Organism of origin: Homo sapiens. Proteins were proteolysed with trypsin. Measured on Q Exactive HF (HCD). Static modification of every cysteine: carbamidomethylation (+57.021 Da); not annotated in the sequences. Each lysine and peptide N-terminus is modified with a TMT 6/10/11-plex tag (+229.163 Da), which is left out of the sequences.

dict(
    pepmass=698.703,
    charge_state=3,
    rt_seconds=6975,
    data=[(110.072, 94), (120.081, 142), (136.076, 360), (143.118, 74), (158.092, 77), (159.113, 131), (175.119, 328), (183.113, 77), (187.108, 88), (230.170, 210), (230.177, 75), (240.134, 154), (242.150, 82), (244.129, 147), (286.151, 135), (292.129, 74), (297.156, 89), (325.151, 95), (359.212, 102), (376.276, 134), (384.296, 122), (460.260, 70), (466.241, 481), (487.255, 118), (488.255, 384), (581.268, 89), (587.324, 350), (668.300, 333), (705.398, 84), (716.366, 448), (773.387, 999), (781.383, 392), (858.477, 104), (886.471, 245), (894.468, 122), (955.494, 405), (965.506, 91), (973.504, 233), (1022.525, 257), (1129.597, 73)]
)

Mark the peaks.
y1 +R 175.119 | y3 +YQ 466.241 | y4 +D 581.268 | y5 +S 668.300 | y6 +L 781.383 | y7 +I 894.468 | y8 +A 965.506 | y9 +G 1022.525 | b1 +E 359.212 | b2 +E 488.255 | b3 +V 587.324 | b4 +E 716.366 | b5 +G 773.387 | b6 +I 886.471 | b7 +S 973.504 | b9 +VG 1129.597 | y1-NH3 158.092 | y2-NH3 286.151 | b7-H2O 955.494 | a2 460.260 | a6 858.477 | internal SV-CO 159.113 | internal SV 187.108 | internal GAI 242.150 | internal SVG 244.129 | internal YQ 292.129 | imm. Y 136.076 | tag ion 230.170

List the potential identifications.
EEVEGISVGAILSDYQR
Confidence: very strong

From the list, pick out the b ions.
b1, b2, b3, b4, b5, b6, b7 and b9.

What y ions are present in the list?
y1, y3, y4, y5, y6, y7, y8 and y9.

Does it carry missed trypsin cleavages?
The peptide contains none.